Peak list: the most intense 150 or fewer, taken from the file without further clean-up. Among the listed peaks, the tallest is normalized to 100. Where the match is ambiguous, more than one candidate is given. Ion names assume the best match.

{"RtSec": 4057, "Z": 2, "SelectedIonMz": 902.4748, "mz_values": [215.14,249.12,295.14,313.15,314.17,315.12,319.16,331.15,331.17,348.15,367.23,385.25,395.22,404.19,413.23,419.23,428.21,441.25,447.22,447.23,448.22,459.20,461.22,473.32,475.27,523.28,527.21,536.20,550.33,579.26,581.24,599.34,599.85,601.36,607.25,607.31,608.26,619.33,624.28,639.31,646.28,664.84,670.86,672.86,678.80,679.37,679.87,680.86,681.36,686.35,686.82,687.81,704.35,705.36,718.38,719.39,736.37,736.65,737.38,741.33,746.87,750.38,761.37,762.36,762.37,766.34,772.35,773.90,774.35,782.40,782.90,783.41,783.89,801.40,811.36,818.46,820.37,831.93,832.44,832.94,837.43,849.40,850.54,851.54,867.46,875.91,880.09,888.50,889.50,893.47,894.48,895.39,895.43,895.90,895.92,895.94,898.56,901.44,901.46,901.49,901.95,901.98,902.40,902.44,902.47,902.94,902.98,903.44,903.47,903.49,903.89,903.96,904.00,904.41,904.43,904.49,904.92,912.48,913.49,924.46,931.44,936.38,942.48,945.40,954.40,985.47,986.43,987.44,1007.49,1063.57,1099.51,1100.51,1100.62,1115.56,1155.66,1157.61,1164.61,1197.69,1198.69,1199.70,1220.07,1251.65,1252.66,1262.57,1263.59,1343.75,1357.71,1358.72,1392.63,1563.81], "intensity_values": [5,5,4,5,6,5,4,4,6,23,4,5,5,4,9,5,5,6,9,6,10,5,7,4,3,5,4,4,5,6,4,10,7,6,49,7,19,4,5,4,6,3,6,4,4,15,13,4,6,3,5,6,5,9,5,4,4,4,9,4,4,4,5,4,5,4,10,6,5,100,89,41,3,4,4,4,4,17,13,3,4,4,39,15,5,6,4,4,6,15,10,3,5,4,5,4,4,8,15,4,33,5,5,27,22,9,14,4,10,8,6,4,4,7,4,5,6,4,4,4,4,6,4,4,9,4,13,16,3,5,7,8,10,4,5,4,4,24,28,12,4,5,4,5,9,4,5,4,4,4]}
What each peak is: 850.54 y(8), 1100.62 y(10) +SY, 1197.69 y(11) +P, 599.34 y(11)++, 1357.71 y(12) +C(cam), 679.37 y(12)++, 348.15 b(3) +EFA, 447.22 b(4) +V, 607.25 b(5) +C(cam), 954.40 b(8) +PSY, 670.86 y(12)-NH3++, 936.38 b(8)-H2O, 249.12 a(2), 419.23 a(4), 579.26 a(5), 893.47 parent-H2O++, 902.47 parent++, 599.85 y(11)++ 13C, 608.26 b(5) 13C, 679.87 y(12)++ 13C, 851.54 y(8) 13C, 902.98 parent++ 13C, 1198.69 y(11) 13C, 1199.70 y(11) 13C2, 1358.72 y(12) 13C
Plausible peptides: {"EFAVC(cam)PSYPPIVTVPK": "probable"}
Bond coverage: 5 of 15 | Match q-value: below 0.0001 | Protein match: Myotubularin-related protein 9 (MTMR9, Q96QG7) | Precursor neutral mass: 1802.935 Da | Stretches of unproven order: E1-A3, S7-Y8, P9-K16

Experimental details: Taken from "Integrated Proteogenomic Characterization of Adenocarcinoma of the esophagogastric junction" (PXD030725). Organism(s): Homo sapiens. Conditions of this sample: material: esophagogastric junction tissue. The protease used was trypsin. Mass spectrometer: autoflex.